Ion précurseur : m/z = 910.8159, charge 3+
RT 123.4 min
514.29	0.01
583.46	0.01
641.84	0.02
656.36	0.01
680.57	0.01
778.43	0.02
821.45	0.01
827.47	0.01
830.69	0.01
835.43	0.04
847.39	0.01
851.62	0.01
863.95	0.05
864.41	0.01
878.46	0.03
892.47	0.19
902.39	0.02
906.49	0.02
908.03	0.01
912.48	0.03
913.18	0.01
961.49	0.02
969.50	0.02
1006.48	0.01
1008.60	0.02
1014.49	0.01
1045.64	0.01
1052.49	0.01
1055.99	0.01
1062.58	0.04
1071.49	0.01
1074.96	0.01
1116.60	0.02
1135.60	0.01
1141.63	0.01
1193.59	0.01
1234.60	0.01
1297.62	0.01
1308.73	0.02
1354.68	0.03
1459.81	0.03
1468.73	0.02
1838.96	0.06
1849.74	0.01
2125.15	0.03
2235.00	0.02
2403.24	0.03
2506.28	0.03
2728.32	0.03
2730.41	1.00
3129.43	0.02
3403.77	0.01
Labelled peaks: 892.47 [y8], 1062.58 [y10 +GI], 878.46 [b8], 1135.60 [b10 +KE], 1468.73 [b13 +FAD], 1838.96 [b17], 1193.59 [y22-H2O²⁺], 2730.41 [p]
Possible peptides:
#1 KVVDYTTAKEFADSLGIPFLETSAK, 90%
Error: +3.5 ppm | Cleavages seen: 5 of 24 | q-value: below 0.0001 | Source protein: Ras-related protein Rab-1A (RAB1A, P62820) | Residues: 132-156 | Protein's organism: Homo sapiens | Measured neutral mass: 2729.426 Da | Order taken from the database: K1-A8, K9-E10, F11-D13, S14-L15, G16-I17, P18-K25

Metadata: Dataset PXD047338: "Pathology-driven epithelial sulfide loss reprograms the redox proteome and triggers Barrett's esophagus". The sample was obtained from Homo sapiens. Sample details: material: esophageal biopsy. The protease used was trypsin. The instrument used was timsTOF Pro 2.